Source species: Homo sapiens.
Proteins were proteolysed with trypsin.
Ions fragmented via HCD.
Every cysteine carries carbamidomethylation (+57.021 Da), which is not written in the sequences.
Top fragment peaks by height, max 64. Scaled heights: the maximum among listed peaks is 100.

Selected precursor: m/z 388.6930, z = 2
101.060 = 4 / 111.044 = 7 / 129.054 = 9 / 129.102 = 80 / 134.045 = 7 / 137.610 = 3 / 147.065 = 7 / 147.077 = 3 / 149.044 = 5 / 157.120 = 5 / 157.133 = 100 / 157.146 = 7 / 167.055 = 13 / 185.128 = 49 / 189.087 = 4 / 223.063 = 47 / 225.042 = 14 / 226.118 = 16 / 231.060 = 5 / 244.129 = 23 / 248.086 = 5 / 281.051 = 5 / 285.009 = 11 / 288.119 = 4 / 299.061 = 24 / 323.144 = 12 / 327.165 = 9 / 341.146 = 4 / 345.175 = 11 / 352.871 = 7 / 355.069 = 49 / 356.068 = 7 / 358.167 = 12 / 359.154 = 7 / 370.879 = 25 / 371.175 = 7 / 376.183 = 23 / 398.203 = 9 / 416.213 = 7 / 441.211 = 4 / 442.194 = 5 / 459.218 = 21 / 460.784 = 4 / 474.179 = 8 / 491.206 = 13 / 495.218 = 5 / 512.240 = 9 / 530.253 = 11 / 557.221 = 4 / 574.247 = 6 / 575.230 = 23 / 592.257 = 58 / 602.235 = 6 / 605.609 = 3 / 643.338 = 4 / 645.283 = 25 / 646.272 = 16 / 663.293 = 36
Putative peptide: LATDKND (prob. 99%)
Theoretical neutral mass: 775.3712 Da; Mass error: +0.3 ppm; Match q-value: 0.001; Protein's organism: Homo sapiens; Measured neutral mass: 775.371 Da; Specificity: one end was not made by the enzyme; Residues whose order the peaks leave open: none
Fragment ions: 157.133 -> a2; 592.257 -> y5; 185.128 -> b2; 663.293 -> y6; 645.283 -> y6-H2O; 244.129 -> int. DK; 376.183 -> y3; 575.230 -> y5-NH3; 459.218 -> int. TDKN; 646.272 -> y6-NH3; 491.206 -> y4; 323.144 -> y6-H2O++; 358.167 -> y3-H2O; 345.175 -> int. TDK; 327.165 -> int. TDK-H2O; 474.179 -> y4-NH3; 416.213 -> int. ATDK; 359.154 -> y3-NH3; 134.045 -> y1; 574.247 -> y5-H2O; 231.060 -> y2-NH3; 248.086 -> y2; 288.119 -> y5-NH3++; 643.338 -> b6